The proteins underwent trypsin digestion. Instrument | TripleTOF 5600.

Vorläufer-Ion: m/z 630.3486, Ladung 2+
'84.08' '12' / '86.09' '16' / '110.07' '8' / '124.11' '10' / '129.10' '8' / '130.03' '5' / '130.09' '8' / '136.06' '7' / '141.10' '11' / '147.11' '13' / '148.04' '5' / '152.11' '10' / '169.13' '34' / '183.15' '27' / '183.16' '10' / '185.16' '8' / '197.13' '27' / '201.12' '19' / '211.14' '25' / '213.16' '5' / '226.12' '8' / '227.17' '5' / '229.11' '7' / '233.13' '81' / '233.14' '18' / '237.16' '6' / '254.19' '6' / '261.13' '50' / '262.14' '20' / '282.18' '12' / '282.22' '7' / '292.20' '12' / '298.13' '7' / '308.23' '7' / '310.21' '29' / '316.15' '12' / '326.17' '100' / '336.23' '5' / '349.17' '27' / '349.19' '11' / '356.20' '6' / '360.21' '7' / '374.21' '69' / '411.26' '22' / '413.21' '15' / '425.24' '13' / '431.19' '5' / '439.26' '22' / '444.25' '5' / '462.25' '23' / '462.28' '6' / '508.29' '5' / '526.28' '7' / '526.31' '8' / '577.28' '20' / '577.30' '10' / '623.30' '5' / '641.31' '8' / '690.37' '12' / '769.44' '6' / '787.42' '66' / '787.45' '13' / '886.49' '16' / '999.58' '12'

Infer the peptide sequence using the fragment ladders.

Precursor at m/z 630.3486 and 2+, hence neutral mass 1258.683 Da.

y series read C-terminus first; origin at water plus a proton (19.018):
y2 262.14: +243.12 = a gap consistent with D + K, or R + S
y3 349.17: +87.03 = S
y4 462.25: +113.08 = L/I
y5 577.28: +115.03 = D
y6 690.37: +113.09 = L/I
y7 787.42: +97.05 = P
y8 886.49: +99.07 = V
y9 999.58: +113.09 = L/I
Last y -> MH+ (whole peptide): 260.11 = a gap consistent with L/I + M(+15.99), or P + Y

The b-ion series, read from the N-terminus, with a start of 1.007 (one proton):
b2 261.13: +260.12 = a gap consistent with L/I + M(+15.99), or P + Y
b3 374.21: +113.08 = L/I

The steps fix [260.12 Da]LVPLDLS[243.12 Da], where a mass stands for residues that they leave open. L stands for leucine or isoleucine, which have the same mass.

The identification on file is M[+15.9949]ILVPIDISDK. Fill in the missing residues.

260.12: M[+15.9949]I, 260.119 by calculation
243.12: DK, 243.122 by calculation
Total: 1258.684 Da calculated, 1258.683 Da from the precursor.

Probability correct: 0.99
Fragment matches: 84.08 = imm. K-NH3, 86.09 = imm. L/I, 130.09 = y1-NH3+, 197.13 = b2-CH4SO+, 233.13 = a2+, 261.13 = b2+, 262.14 = y2+, 310.21 = b3-CH4SO+, 316.15 = DIS internal, 326.17 = PID internal, 349.17 = y3+, 356.20 = b3-H2O+, 374.21 = b3+, 439.26 = PIDI internal, 444.25 = y4-H2O+, 462.25 = y4+, 577.28 = y5+, 641.31 = PIDISD internal, 690.37 = y6+, 787.42 = y7+, 886.49 = y8+, 999.58 = y9+